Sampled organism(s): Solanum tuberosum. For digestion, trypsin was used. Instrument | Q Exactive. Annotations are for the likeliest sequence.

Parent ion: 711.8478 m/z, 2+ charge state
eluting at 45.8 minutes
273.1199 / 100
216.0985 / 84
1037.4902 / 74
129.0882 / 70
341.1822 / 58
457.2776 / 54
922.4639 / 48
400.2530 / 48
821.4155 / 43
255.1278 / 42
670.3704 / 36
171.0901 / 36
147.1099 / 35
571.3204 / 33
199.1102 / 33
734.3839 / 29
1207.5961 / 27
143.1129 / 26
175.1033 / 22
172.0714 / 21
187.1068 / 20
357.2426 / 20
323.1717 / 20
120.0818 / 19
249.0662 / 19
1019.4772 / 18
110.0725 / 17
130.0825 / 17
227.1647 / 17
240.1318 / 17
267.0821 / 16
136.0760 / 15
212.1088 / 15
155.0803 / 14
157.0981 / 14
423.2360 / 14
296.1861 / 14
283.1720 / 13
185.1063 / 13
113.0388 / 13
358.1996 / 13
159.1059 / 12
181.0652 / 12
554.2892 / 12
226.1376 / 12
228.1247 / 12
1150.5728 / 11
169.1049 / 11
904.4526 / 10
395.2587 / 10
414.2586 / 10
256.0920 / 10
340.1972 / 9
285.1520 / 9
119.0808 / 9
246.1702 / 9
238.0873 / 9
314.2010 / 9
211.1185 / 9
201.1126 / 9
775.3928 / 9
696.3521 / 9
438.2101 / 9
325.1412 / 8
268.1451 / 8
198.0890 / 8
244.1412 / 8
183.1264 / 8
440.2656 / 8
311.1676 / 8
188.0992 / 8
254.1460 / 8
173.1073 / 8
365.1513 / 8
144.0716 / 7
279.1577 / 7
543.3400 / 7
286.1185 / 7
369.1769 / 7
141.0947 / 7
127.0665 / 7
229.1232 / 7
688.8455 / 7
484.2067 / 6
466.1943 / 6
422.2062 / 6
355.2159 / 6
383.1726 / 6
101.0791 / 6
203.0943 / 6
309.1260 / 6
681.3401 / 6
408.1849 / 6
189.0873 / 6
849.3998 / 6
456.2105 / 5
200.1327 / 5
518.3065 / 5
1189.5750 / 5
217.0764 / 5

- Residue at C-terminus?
  K (lysine).

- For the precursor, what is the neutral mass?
  Applying (m/z − 1.00728) × 2 yields 1421.681 Da.

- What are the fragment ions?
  [(400.2530, "y4"), (457.2776, "y5"), (571.3204, "y6"), (734.3839, "y7"), (821.4155, "y8"), (922.4639, "y9"), (1037.4902, "y10"), (1150.5728, "y11"), (1207.5961, "y12"), (216.0985, "b2"), (273.1199, "b3"), (554.2892, "y6-NH3"), (904.4526, "y9-H2O"), (1019.4772, "y10-H2O"), (1189.5750, "y12-H2O"), (198.0890, "b2-H2O"), (256.0920, "b3-NH3"), (369.1769, "b4-NH3"), (484.2067, "b5-NH3"), (466.1943, "int(TSYN)"), (136.0760, "imm(Y)")]

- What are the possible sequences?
  TNGLDTSYNGPGVK
Conf.: almost certain

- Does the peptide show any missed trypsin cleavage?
  Missed cleavages: none.

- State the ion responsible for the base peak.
  The ion at m/z 273.1199 is b3, corresponding to the first 3 residues (TNG), charge 1+.